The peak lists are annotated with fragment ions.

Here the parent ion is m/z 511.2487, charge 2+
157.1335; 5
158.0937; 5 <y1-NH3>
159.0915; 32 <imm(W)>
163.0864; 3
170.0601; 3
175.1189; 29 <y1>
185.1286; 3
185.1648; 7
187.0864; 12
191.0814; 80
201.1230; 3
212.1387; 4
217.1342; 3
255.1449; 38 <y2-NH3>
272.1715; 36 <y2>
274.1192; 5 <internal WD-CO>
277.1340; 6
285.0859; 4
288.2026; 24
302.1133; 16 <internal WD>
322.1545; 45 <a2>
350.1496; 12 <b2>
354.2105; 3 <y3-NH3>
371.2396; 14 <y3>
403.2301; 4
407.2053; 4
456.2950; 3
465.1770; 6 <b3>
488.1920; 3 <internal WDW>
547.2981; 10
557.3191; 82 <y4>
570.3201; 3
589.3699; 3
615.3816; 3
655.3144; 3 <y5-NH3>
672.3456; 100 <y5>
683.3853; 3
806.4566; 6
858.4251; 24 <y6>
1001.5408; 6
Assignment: YWDWVPR - 0.99
Molecular formula: C51H64N12O11; Calculated monoisotopic mass: 1020.4818 Da; Error: +1.1 ppm; Explained intensity: 69%; Bonds covered: 6 of 6; Source protein: Serine--glyoxylate transaminase, putative (SPO3029, Q5LP23); Location: 232-238; Precursor neutral mass: 1020.483 Da

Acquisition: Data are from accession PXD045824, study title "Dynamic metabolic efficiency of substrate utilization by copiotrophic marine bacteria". The study's record names Alteromonas macleodii and Ruegeria pomeroyi DSS-3. Two copiotrophic marine bacteria, Ruegeria pomeroyi DSS-3 and Alteromonas macleodii MIT1002, were grown in batch culture on glucose, acetate, or both at equal carbon equivalents. Growth, uptake, respiration and gene and protein expression were followed through the growth cycle to understand determinants of bacterial growth and carbon use efficiency. Proteomes of biological triplicates were measured by label-free LC-MS/MS. Sample conditions: strain: DSS-3; material: cells; medium: glucose + acetate. Proteins were cut into peptides with trypsin. Note that the instrument was Orbitrap Fusion.